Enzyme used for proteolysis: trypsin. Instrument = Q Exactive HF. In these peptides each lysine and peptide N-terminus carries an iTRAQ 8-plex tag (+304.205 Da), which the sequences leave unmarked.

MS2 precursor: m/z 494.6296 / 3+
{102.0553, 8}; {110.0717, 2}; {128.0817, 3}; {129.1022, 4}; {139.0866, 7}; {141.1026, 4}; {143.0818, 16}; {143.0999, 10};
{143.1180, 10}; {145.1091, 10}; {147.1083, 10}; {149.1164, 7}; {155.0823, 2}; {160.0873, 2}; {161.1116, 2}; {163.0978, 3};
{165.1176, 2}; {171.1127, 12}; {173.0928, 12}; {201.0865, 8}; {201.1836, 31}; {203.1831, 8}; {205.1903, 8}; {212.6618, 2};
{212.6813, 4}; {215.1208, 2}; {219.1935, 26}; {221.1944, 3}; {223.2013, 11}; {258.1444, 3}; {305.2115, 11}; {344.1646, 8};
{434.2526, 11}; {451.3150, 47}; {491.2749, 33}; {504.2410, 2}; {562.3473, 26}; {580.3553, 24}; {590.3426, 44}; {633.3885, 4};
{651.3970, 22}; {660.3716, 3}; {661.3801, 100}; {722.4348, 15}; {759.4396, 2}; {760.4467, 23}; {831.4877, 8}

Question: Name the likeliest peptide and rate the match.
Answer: EGVAVAAEK, probability 0.99

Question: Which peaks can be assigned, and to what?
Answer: 102.0553 [imm. E], 143.0818 [internal AA], 143.1180 [internal VA-CO], 171.1127 [internal VA], 173.0928 [internal AE-CO], 201.0865 [internal AE], 305.2115 [cleaved tag], 434.2526 [b1], 451.3150 [y1], 491.2749 [b2], 562.3473 [a3], 580.3553 [y2], 590.3426 [b3], 633.3885 [y3-H2O], 651.3970 [y3], 661.3801 [b4], 722.4348 [y4], 760.4467 [b5], 831.4877 [b6]

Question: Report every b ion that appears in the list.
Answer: b1, b2, b3, b4, b5 and b6.